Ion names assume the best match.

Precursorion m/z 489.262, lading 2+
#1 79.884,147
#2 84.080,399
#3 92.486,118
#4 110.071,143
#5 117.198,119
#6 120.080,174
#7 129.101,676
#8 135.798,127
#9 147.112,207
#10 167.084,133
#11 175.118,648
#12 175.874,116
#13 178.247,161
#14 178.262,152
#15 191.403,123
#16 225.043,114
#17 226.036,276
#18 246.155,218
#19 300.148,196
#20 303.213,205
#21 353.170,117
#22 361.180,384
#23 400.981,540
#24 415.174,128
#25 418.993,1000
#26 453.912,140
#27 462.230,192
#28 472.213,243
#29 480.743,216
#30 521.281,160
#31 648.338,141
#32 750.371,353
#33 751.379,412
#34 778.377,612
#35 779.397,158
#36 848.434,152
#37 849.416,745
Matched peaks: 175.118 [y1 +R], 246.155 [y2 +A], 521.281 [y4 +FQ], 778.377 [y6 +QE], 849.416 [y7 +A], 480.743 [prec-NH3++], 84.080 [Imm-K-NH3], 120.080 [Imm-F]
Suggested sequence: KAQEFQAR
Certainty: almost certain, 98%
Modifications: none
Formula: C42H68N14O13
Bond coverage: 5 of 7
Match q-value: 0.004
Neutral mass: 976.509 Da
Order taken from the database: Q3-E4, F5-Q6

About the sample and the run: Recorded for this sample: organism: Saccharomyces cerevisiae. Protease: trypsin. Fragmentation method: HCD.